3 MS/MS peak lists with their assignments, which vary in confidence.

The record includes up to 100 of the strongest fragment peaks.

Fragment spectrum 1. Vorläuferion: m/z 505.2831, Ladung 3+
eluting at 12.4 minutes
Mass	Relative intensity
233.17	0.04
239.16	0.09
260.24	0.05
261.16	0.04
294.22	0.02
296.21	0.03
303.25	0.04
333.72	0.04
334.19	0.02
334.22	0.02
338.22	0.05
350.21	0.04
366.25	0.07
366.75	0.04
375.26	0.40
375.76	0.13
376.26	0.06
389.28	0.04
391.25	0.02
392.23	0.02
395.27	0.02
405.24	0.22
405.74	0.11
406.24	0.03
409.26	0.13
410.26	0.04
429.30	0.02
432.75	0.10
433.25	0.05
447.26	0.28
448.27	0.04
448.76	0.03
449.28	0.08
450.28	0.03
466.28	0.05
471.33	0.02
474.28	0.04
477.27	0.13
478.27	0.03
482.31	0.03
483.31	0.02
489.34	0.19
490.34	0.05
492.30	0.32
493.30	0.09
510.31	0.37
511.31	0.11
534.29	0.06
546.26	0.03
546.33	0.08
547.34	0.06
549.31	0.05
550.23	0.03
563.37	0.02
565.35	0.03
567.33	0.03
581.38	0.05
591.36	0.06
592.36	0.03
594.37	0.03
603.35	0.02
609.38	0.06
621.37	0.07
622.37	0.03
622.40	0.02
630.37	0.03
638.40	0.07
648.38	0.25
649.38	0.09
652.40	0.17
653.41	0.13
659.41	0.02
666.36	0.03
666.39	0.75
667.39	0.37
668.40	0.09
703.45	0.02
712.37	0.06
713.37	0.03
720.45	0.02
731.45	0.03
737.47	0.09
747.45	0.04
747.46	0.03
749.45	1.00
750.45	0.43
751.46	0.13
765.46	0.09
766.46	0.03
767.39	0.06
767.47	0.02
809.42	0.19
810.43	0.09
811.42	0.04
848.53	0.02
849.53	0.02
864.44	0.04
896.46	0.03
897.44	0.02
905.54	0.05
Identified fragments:
- y3 +VGK, 303.25
- y4 +K(cm), 489.34
- y5 +Y, 652.40
- y6 +P, 749.45
- y6^2+, 375.26
- y7 +V, 848.53
- y8 +G, 905.54
- b2 +HT, 239.16
- b3 +V, 338.22
- b4 +A, 409.26
- b5 +T, 510.31
- b6 +V, 609.38
- b7 +G, 666.39
- b8 +V, 765.46
- b4-H2O, 391.25
- b5-H2O, 492.30
- b6-H2O, 591.36
- b7-H2O, 648.38
- b4 M+1, 410.26
- y4 M+1, 490.34
- b5-H2O M+1, 493.30
- b5 M+1, 511.31
- b7-H2O M+1, 649.38
- b7 M+1, 667.39
- y6 M+1, 750.45
- b8 M+1, 766.46
Best candidate: HTVATVGVPYK(cm)VGK
Probability: 70%

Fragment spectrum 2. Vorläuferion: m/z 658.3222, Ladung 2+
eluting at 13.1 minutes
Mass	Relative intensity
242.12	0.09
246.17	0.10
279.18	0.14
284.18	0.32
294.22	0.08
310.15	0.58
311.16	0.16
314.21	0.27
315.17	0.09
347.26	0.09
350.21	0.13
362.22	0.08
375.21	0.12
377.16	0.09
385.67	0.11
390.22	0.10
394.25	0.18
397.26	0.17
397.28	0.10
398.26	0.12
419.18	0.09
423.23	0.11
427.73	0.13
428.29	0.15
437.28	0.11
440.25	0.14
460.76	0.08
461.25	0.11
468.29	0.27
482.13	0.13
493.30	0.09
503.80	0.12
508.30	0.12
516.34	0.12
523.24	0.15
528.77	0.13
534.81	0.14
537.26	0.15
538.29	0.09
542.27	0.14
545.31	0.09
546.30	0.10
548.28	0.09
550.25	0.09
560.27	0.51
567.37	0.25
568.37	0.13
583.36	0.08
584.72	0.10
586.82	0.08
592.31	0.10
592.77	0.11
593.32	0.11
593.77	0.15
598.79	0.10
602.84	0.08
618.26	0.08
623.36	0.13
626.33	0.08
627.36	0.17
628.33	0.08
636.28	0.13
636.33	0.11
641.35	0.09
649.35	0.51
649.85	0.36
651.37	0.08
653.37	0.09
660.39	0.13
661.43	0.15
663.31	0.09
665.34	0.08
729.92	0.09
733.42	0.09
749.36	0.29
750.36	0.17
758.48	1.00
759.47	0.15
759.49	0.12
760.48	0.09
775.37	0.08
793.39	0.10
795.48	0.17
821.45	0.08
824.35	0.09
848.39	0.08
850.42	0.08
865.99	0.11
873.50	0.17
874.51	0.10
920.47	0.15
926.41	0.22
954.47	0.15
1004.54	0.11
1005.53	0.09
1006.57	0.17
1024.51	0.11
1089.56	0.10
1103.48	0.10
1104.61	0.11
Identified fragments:
- y3 +GAH, 284.18
- y4 +L, 397.26
- y5 +A, 468.29
- y6 +V, 567.37
- y10, 1006.57
- b3 +HGD, 310.15
- b6 +PDN, 636.28
- b7 +I, 749.36
- b8 +V, 848.39
- b11 +ALG, 1089.56
- y11-NH3, 1104.61
- b6-H2O, 618.26
- prec-H2O^2+, 649.35
- b7 M+1, 750.36
Best candidate: HGDPDNIVALGAH
Probability: 99%
PTMs: none
Monoisotopic mass: 1314.6317 Da
Matched intensity: 22%
Bond coverage: 7 of 12
Order not shown by the fragments: H1-D3, P4-N6, A12-H13

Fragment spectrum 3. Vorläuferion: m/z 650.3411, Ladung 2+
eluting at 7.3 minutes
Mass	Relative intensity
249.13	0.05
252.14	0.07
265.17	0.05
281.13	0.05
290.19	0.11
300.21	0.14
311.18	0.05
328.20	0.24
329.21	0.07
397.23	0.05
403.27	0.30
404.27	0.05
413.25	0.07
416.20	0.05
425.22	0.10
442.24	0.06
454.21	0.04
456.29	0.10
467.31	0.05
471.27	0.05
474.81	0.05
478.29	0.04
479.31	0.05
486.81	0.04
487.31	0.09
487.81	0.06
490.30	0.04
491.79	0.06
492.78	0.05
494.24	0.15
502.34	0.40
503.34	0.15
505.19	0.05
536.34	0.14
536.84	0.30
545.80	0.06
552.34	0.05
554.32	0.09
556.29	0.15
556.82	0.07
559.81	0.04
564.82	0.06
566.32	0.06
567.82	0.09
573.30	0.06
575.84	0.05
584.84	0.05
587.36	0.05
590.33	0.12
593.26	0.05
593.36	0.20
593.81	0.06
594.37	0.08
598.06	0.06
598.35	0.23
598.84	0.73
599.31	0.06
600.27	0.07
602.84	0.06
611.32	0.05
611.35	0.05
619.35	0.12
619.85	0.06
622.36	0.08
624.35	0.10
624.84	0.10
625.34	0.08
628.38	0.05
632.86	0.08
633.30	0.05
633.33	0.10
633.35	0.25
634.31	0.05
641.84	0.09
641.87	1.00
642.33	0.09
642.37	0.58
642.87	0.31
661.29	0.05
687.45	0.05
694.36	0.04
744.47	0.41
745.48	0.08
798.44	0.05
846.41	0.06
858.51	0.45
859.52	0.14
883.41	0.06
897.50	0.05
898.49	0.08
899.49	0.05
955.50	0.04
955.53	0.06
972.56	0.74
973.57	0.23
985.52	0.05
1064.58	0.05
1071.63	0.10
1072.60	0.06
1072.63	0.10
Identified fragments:
- y2 +DR, 290.19
- y3 +L, 403.27
- y4 +V, 502.34
- y5 +K(cam), 687.45
- y6 +G, 744.47
- y7 +N, 858.51
- y8 +N, 972.56
- y9 +V, 1071.63
- y9^2+, 536.34
- y10^2+ +N, 593.36
- b3 +NNV, 328.20
- b4 +N, 442.24
- b5 +N, 556.29
- b7 +GK(cam), 798.44
- b8 +V, 897.50
- y8-NH3, 955.53
- b3-NH3, 311.18
- b4-NH3, 425.22
- a3, 300.21
- y3 M+1, 404.27
- y4 M+1, 503.34
- y6 M+1, 745.48
- y7 M+1, 859.52
- y8 M+1, 973.57
- y9 M+1, 1072.60
Best candidate: NNVNNGK(cam)VLDR
Probability: 90%
PTMs: carbamidomethylation on K7
Monoisotopic mass: 1298.6691 Da
Matched intensity: 37%
Bond coverage: 9 of 10
Order not shown by the fragments: D10-R11

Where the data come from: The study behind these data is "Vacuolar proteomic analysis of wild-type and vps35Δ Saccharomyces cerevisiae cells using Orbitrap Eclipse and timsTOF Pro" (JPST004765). Sample species: Saccharomyces cerevisiae. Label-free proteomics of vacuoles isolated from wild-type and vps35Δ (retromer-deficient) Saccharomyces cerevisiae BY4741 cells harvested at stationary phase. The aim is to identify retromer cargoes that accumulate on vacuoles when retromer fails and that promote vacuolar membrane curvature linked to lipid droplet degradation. Proteolytic enzyme: trypsin. Fragment tolerance: 0.5 m/z.